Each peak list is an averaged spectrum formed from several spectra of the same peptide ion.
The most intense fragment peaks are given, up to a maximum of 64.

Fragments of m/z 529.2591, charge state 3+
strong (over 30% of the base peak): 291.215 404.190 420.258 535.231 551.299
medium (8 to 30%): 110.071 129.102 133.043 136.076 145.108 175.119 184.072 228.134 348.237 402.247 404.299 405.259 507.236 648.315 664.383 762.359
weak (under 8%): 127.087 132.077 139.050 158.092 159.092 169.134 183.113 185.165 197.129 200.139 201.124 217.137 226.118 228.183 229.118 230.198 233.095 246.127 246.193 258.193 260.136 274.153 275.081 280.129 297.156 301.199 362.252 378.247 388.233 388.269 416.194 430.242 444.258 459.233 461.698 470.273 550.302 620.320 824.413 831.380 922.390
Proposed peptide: (itraq4)-DSGMINC(cam)LMEK(itraq4) - almost certain
PTMs: an iTRAQ 4-plex tag on the N-terminus, carbamidomethylation on C7 and an iTRAQ 4-plex tag on K11
Calculated mass: 1584.7554 Da
Share of listed intensity explained: 67%
Cleavages seen: 9 of 10
Order not fixed by the main ion series: S2-G3
Assignments:
291.215,y1
420.258,y2
551.299,y3
664.383,y4
824.413,y5
260.136,b1
404.190,b3
535.231,b4
648.315,b5
762.359,b6
922.390,b7
402.247,y2-H2O
507.236,a4
620.320,a5
200.139,int IN-CO
228.134,int IN
275.081,int NC(cam)
416.194,int GMIN
133.043,C(cam) immonium
145.108,tag ion

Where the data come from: Organism of origin: Plasmodium falciparum. Peptides were fragmented with HCD.